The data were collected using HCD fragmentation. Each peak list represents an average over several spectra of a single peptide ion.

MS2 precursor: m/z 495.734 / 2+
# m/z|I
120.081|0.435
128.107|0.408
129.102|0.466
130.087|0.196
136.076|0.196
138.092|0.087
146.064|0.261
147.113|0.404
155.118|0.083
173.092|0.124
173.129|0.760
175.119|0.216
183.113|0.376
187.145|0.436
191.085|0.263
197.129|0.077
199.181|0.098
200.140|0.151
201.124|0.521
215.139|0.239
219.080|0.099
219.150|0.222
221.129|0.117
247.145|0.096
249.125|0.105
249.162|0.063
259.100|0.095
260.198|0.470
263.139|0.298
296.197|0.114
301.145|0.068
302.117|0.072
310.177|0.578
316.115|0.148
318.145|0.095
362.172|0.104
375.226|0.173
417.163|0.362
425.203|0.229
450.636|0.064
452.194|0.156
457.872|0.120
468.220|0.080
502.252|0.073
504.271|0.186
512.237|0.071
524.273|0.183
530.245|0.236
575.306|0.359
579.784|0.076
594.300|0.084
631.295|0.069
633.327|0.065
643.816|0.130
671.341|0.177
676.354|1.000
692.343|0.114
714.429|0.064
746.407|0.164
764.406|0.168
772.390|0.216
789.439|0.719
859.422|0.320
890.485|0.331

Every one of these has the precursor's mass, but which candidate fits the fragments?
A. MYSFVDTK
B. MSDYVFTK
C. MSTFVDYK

C fits best. Ion types: b and y; matched: 2 for A, 4 for B and 8 for C.

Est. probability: 99%
Identified fragments: y1+ = 147.113; y2+ = 310.177; y3+ = 425.203; y4+ = 524.273; y5+ = 671.341; y6+ = 772.390; y7+ = 859.422; b2+ = 219.080; y1-H2O+ = 129.102; y1-NH3+ = 130.087; b3-H2O+ = 302.117; a2+ = 191.085; FVD internal = 362.172; imm F = 120.081; imm Y = 136.076